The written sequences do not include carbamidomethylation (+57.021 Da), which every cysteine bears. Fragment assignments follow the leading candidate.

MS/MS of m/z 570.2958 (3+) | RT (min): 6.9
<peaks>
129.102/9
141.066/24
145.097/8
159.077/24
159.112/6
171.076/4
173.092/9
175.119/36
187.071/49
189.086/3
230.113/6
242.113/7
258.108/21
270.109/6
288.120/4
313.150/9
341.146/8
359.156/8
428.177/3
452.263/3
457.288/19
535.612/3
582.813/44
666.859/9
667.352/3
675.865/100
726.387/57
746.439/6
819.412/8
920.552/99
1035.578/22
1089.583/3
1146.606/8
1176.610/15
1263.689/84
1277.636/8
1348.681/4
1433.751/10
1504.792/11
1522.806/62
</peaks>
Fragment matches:
175.119,y1 +R
457.288,y4 +PGK
920.552,y8
1035.578,y9 +D
582.813,y10^2+ +E
1263.689,y11 +V
675.865,y12^2+ +S
726.387,y13^2+ +T
1522.806,y14 +A
819.412,y15^2+ +D
187.071,b2 +AD
258.108,b3 +A
359.156,b4 +T
452.263,y8-NH3^2+
1146.606,y10-H2O
666.859,y12-H2O^2+
667.352,y12-NH3^2+
1433.751,y13-H2O
1504.792,y14-H2O
341.146,b4-H2O
428.177,b5-H2O
159.077,a2
230.113,a3
145.097,int AT-CO
171.076,int TS-H2O
173.092,int AT
189.086,int TS
270.109,int DAT-H2O
288.120,int DAT
Shortlist:
#1 ADATSVEDGHLRPGKR (prob. 0.99)
PTMs: none
Precursor mass error: +0.2 ppm
Matched intensity: 88%
Bond coverage: 10 of 15
Protein match: Vacuolar protein sorting-associated protein 54 C-terminal domain-containing protein (SMACR_03240, A0A8S8ZY22)
Residues: 161-176
Protein's organism: Sordaria macrospora
Neutral mass: 1707.866 Da
Residues whose order the peaks leave open: G9-R12, P13-K15

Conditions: Organism of origin: Sordaria macrospora. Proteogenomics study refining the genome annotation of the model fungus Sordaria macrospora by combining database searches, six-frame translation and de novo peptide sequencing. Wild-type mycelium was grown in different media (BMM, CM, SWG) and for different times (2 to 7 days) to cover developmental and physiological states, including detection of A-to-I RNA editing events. Sample details: strain: R19027 (wild type); genotype: wild type; genome: PRJNA391581; material: mycelium; time: 7 days; medium: BMM liquid medium; method: trypsin digestion, pH 8. The protease here was trypsin.